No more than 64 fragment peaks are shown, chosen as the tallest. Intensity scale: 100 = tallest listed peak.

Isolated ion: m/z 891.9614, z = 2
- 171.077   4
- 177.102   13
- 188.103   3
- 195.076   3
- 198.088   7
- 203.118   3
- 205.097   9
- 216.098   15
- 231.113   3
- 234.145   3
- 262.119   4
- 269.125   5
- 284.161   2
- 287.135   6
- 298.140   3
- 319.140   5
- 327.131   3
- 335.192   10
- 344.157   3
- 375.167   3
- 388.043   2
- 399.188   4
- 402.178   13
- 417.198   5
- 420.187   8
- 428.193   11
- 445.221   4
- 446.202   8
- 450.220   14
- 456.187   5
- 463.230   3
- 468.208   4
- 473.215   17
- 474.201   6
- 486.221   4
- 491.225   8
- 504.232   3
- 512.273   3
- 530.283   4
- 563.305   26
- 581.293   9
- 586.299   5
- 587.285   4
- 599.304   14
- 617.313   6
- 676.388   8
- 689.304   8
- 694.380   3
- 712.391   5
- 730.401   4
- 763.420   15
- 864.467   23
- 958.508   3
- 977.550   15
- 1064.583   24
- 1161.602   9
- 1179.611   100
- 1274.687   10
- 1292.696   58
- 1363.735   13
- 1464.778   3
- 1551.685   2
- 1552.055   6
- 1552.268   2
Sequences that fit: {"GFNTAIN[Deamidated]SLTSILDTSK": "tentative, 50%", "GFNTAIN[Deamidated]SITSILDTSK": "tentative, 50%"}
Precursor neutral mass: 1781.908 Da
Fragment assignments for the leading candidate:
- 171.077   4 [n/a]
- 177.102   13 [a2]
- 188.103   3 [int NT-CO]
- 195.076   3 [n/a]
- 198.088   7 [int NT-H2O]
- 203.118   3 [n/a]
- 205.097   9 [b2]
- 216.098   15 [int NT]
- 231.113   3 [n/a]
- 234.145   3 [y2]
- 262.119   4 [int FN]
- 269.125   5 [int NTA-H2O]
- 284.161   2 [n/a]
- 287.135   6 [int NTA]
- 298.140   3 [n/a]
- 319.140   5 [b3]
- 327.131   3 [n/a]
- 335.192   10 [y3]
- 344.157   3 [n/a]
- 375.167   3 [n/a]
- 388.043   2 [n/a]
- 399.188   4 [n/a]
- 402.178   13 [b4-H2O]
- 417.198   5 [int N[Deamidated]SLT]
- 420.187   8 [b4]
- 428.193   11 [n/a]
- 445.221   4 [n/a]
- 446.202   8 [n/a]
- 450.220   14 [y4]
- 456.187   5 [n/a]
- 463.230   3 [a5]
- 468.208   4 [n/a]
- 473.215   17 [b5-H2O]
- 474.201   6 [b5-NH3]
- 486.221   4 [n/a]
- 491.225   8 [b5]
- 504.232   3 [n/a]
- 512.273   3 [n/a]
- 530.283   4 [n/a]
- 563.305   26 [y5]
- 581.293   9 [n/a]
- 586.299   5 [b6-H2O]
- 587.285   4 [b6-NH3]
- 599.304   14 [n/a]
- 617.313   6 [n/a]
- 676.388   8 [y6]
- 689.304   8 [n/a]
- 694.380   3 [n/a]
- 712.391   5 [n/a]
- 730.401   4 [n/a]
- 763.420   15 [y7]
- 864.467   23 [y8]
- 958.508   3 [n/a]
- 977.550   15 [y9]
- 1064.583   24 [y10]
- 1161.602   9 [y11-H2O]
- 1179.611   100 [y11]
- 1274.687   10 [y12-H2O]
- 1292.696   58 [y12]
- 1363.735   13 [y13]
- 1464.778   3 [y14]
- 1551.685   2 [n/a]
- 1552.055   6 [n/a]
- 1552.268   2 [n/a]

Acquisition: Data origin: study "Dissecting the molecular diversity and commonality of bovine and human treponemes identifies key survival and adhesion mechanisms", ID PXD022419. Recorded for this sample: organism: Treponema phagedenis; material: cell pellet. The proteins were cleaved with trypsin. The measurements were made on Q Exactive.